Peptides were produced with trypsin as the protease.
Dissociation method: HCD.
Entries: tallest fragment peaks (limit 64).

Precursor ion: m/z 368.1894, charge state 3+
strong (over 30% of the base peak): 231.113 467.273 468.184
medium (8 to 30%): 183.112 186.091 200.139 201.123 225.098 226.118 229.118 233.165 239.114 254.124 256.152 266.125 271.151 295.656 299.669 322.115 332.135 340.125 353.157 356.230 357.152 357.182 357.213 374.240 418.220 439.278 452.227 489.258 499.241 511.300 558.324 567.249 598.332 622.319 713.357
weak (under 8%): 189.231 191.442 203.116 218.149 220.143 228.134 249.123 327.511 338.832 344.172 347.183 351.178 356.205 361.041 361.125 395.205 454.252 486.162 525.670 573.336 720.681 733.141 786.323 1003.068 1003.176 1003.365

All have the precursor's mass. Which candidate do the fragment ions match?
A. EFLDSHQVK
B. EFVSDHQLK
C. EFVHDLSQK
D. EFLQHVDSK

Answer: A
Series b and y, matched ions: 7 for A, 0 for B, 1 for C and 2 for D.

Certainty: secure, 99%
Annotated peaks: 374.24: y3 +QVK, 511.30: y4 +H, 256.15: y4^2, 598.33: y5 +S, 299.67: y5^2, 713.36: y6 +D, 357.18: y6^2, 356.23: y3-18, 357.21: y3-17, 249.12: a2